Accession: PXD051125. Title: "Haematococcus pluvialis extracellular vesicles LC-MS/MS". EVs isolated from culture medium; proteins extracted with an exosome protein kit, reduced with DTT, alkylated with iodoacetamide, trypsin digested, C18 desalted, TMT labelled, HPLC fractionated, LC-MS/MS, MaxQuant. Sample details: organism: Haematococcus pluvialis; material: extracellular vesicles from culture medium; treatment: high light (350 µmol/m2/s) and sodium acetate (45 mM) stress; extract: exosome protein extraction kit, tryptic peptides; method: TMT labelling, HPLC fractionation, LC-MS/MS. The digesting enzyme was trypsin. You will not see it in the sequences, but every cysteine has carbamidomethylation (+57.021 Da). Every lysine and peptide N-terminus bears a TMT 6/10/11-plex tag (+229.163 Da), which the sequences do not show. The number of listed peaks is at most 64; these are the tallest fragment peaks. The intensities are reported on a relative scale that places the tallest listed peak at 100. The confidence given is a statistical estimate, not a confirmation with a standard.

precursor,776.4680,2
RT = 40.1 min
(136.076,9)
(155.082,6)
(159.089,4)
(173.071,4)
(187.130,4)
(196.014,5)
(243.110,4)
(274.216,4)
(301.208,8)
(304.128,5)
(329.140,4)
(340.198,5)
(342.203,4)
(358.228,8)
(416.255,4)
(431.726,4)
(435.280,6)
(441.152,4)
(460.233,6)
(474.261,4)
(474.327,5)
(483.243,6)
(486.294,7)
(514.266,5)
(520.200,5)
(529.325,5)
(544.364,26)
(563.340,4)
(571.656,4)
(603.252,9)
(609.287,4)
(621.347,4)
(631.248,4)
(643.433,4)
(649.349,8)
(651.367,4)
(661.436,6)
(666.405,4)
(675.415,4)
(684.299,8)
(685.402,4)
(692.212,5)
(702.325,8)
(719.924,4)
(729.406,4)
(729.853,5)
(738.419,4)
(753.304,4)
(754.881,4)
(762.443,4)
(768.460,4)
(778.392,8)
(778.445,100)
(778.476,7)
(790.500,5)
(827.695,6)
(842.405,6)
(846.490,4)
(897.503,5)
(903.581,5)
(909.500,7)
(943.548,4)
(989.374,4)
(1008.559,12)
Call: QQYLFVPAK
ID confidence: almost certain, 99%
Precursor error: -0.8 ppm
Share of listed intensity explained: 19%
Cleavages seen: 5 of 8
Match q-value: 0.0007
From protein: Putative ATP-dependent RNA helicase (HaLaN_30134, A0A6A0AFU6)
Protein positions: 59-67
Residues the ladder does not order: Q2-Y3, P7-K9
Identified fragments: 136.076 [immonium Y] | 358.228 [b1] | 544.364 [y3] | 621.347 [a3] | 643.433 [y4] | 649.349 [b3] | 790.500 [y5] | 903.581 [y6] | 909.500 [b5] | 1008.559 [b6]